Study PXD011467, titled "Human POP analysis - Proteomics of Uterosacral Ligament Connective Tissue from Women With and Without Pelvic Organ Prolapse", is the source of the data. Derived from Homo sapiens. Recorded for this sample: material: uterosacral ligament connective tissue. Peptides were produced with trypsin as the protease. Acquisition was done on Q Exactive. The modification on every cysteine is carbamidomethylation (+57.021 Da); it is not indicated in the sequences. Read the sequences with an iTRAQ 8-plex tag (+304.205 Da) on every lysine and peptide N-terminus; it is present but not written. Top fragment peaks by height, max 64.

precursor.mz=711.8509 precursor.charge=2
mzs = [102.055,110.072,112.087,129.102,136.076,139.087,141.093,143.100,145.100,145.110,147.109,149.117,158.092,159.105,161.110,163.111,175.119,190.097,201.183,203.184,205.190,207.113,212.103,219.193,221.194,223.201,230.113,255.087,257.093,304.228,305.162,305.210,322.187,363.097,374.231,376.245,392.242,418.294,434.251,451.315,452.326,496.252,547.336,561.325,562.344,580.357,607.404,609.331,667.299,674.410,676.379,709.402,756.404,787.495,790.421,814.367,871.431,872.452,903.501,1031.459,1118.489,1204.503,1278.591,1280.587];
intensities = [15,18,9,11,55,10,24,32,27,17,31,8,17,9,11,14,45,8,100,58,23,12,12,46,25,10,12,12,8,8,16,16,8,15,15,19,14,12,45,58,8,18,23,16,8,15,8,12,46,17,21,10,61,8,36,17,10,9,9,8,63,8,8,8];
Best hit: SCDFLSSFR
Chance of being right: 0.99
Other possibilities: none close
Mods: only the fixed ones
Precursor mass error: -3.1 ppm
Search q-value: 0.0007
Organism: Homo sapiens
Assigned peaks: 112.087 [immonium R-NH3], 158.092 [y_1-NH3], 175.119 [y_1], 305.162 [y_2-NH3], 305.210 [cleaved tag], 322.187 [y_2], 392.242 [b_1], 496.252 [y_4], 609.331 [y_5], 667.299 [b_3], 756.404 [y_6], 814.367 [b_4], 871.431 [y_7], 1031.459 [y_8]
Apparently also in the isolation window: EIENLTQQYEEK, 3+, precursor 711.38. Ions: 451.315 [y_1], 547.336 [b_2], 580.357 [y_2], 676.379 [b_3], 709.402 [y_3], 790.421 [b_4], 903.501 [b_5]